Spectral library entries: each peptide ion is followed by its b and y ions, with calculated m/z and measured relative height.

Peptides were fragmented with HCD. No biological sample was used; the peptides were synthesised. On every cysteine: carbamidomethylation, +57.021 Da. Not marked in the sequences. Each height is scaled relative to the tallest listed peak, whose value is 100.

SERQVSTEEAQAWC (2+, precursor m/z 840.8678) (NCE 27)
179.048 67 y1
365.128 82 y2
373.183 3 b3
436.165 17 y3
459.220 2 b8 2+
501.242 5 b4
523.741 13 b9 2+
559.260 19 b10 2+
564.224 7 y4
600.310 24 b5
623.289 28 b11 2+
635.261 4 y5
658.807 46 b12 2+
687.342 10 b6
751.847 22 b13 2+
764.303 2 y6
788.390 8 b7
893.346 1 y7
917.432 16 b8
1046.475 23 b9
1081.426 2 y9
1117.512 24 b10
1245.571 47 b11
1316.608 100 b12
1502.687 16 b13

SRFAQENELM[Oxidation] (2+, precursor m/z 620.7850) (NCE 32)
166.053 84 y1
244.140 5 b2
279.137 30 y2
295.656 1 b5 2+
360.177 1 b6 2+
391.209 2 b3
417.199 2 b7 2+
462.246 10 b4
481.720 12 b8 2+
522.223 1 y4
590.305 21 b5
719.347 21 b6
833.390 25 b7
962.433 100 b8
1075.517 36 b9

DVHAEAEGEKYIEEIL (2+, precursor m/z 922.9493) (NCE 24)
132.102 4 y1
245.186 10 y2
352.162 17 b3
374.229 3 y3
423.199 13 b4
503.271 5 y4
552.241 13 b5
615.275 8 b11 2+
623.278 10 b6
671.817 10 b12 2+
736.339 19 b13 2+
752.321 13 b7
800.860 100 b14 2+
809.342 4 b8
815.902 18 y14 2+
857.402 89 b15 2+
938.385 11 b9
1066.480 5 b10
1093.578 4 y9
1222.620 3 y10
1229.543 5 b11
1293.657 2 y11
1342.627 5 b12

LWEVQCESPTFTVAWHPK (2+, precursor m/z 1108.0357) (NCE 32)
147.113 3 y1
244.166 42 y2
300.171 100 b2
381.224 40 y3
429.213 95 b3
528.282 21 b4
567.304 21 y4
592.317 2 y10 2+
638.341 33 y5
656.340 8 b5
737.409 11 y6
780.369 3 y13 2+
816.371 6 b6
838.457 18 y7
844.398 3 y14 2+
893.933 1 y15 2+
945.413 4 b7
958.454 2 y16 2+
985.525 8 y8
1032.446 5 b8
1051.494 2 y17 2+
1086.573 6 y9
1183.626 57 y10
1270.658 37 y11
1399.700 17 y12
1559.731 33 y13
1687.790 12 y14
1786.858 7 y15
1915.901 4 y16

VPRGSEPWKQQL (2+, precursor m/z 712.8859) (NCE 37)
132.102 9 y1
197.128 13 b2
260.160 6 y2
313.666 3 b6 2+
353.230 12 b3
362.193 12 b7 2+
388.219 4 y3
455.233 4 b8 2+
497.283 6 b5
516.314 11 y4
519.280 5 b9 2+
583.309 50 b10 2+
626.326 100 b6
647.339 9 b11 2+
723.378 20 b7
799.446 3 y6
909.458 96 b8
1037.553 100 b9
1165.611 17 b10

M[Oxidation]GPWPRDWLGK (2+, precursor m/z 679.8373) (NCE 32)
147.113 53 y1
204.134 100 y2
205.064 9 b2
317.218 21 y3
503.298 13 y4
521.732 13 b8 2+
577.809 20 y9 2+
741.350 12 b6
856.377 15 b7
871.478 41 y7
1042.456 30 b8
1155.540 46 b9
1211.632 9 y10
1212.562 22 b10

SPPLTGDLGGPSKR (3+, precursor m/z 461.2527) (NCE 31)
175.119 7 y1
185.092 28 b2
244.153 6 y4 2+
272.664 6 y5 2+
282.145 4 b3
301.174 9 y6 2+
303.214 1 y2
357.716 15 y7 2+
390.246 3 y3
395.229 2 b4
415.230 2 y8 2+
443.741 7 y9 2+
487.299 9 y4
494.265 33 y10 2+
544.320 12 y5
550.807 21 y11 2+
599.333 100 y12 2+
601.342 34 y6
647.859 3 y13 2+
668.325 3 b7
714.426 17 y7
829.453 6 y8
886.474 17 y9
987.522 44 y10
1100.606 7 y11

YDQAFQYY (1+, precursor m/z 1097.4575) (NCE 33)
182.081 29 y1
279.098 25 b2
345.145 19 y2
407.156 100 b3
473.203 4 y3
478.193 71 b4
620.271 4 y4
625.262 28 b5
753.320 11 b6
916.384 5 b7

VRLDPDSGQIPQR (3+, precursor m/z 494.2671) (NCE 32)
175.119 11 y1
200.619 14 y3 2+
256.177 2 b2
257.161 1 y4 2+
291.174 1 b5 2+
303.178 5 y2
348.687 2 b6 2+
392.203 5 b7 2+
400.230 100 y3
420.714 3 b8 2+
484.288 40 b4
484.743 2 b9 2+
513.314 24 y4
581.341 2 b5
641.373 8 y5
696.367 21 b6
698.394 8 y6
783.400 8 b7
785.426 7 y7
840.421 8 b8
968.480 29 b9
1081.564 2 b10

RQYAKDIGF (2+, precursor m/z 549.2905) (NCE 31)
166.086 20 y1
223.108 29 y2
285.167 5 b2
324.185 2 b5 2+
336.192 5 y3
381.698 94 b6 2+
438.240 44 b7 2+
448.230 9 b3
466.751 15 b8 2+
519.267 34 b4
579.314 4 y5
647.362 43 b5
650.351 2 y6
762.389 100 b6
875.473 12 b7
932.495 5 b8

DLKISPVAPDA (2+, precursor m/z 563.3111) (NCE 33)
205.082 7 y2
229.118 2 b2
302.135 100 y3
327.695 2 b6 2+
357.213 4 b3
373.172 12 y4
470.297 6 b4
557.329 7 b5
569.293 2 y6
753.451 4 b7
824.488 9 b8

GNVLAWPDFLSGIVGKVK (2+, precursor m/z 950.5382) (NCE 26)
147.113 2 y1
172.072 3 b2
246.181 2 y2
271.140 19 b3
384.224 10 b4
431.298 3 y4
455.261 27 b5
630.372 4 y12 2+
641.341 34 b6
723.411 16 y13 2+
758.930 8 y14 2+
787.504 3 y8
815.472 13 y15 2+
865.006 4 y16 2+
1047.656 6 y10
1259.736 100 y12
1445.815 23 y13
1516.852 8 y14

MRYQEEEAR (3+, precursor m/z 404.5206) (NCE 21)
175.119 11 y1
246.156 35 y2
252.624 2 y4 2+
288.149 24 b2
290.139 22 b4 2+
317.146 2 y5 2+
354.660 28 b5 2+
375.199 100 y3
381.175 2 y6 2+
419.182 10 b6 2+
451.212 13 b3
462.707 6 y7 2+
504.241 82 y4
540.757 41 y8 2+
579.271 44 b4
633.284 42 y5
708.313 35 b5
837.356 6 b6